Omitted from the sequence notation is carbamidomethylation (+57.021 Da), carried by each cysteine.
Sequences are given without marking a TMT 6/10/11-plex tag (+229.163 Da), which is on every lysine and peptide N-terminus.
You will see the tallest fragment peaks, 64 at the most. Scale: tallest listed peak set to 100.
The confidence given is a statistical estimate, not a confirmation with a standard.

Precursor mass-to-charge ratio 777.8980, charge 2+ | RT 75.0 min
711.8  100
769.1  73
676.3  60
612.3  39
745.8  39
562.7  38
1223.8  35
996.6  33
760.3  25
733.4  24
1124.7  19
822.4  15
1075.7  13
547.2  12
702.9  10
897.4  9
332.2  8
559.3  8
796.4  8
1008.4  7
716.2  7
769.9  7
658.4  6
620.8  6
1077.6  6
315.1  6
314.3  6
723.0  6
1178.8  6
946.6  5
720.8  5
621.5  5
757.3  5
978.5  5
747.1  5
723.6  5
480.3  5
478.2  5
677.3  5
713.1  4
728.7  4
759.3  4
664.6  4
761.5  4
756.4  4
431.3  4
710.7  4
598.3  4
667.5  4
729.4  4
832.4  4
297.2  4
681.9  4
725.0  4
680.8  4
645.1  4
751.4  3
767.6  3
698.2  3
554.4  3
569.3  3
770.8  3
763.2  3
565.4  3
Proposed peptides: {"HDQWTVQVQAN": "99%"}
Formula: C65[13C]4H104N19[15N]O21
Monoisotopic mass: 1553.7789 Da
Error: +1.6 ppm
Intensity explained: 61%
Bond coverage: 7 of 10
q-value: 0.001
Termini: one end was not made by the enzyme
Peak assignments: 314.3 [y3-H2O], 315.1 [y3-NH3], 332.2 [y3], 431.3 [y4], 559.3 [y5], 562.7 [b7^2], 612.3 [b8^2], 658.4 [y6], 676.3 [b9^2], 702.9 [b10-H2O^2], 711.8 [b10^2], 759.3 [y7], 769.1 [parent-H2O^2], 796.4 [b4], 897.4 [b5], 978.5 [b6-H2O], 996.6 [b6], 1124.7 [b7], 1223.8 [b8]

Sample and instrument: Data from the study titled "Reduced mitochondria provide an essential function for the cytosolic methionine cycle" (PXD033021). The biological material was derived from Paratrimastix pyriformis. Experimental condition: material: cells; tmt channels: differential centrifugation subcellular fractions (LOPIT). Enzymatic digestion was performed using trypsin. For these measurements the instrument was Orbitrap Fusion and fragmentation was done by CID. The fragment scans are low resolution (about ±0.5 m/z).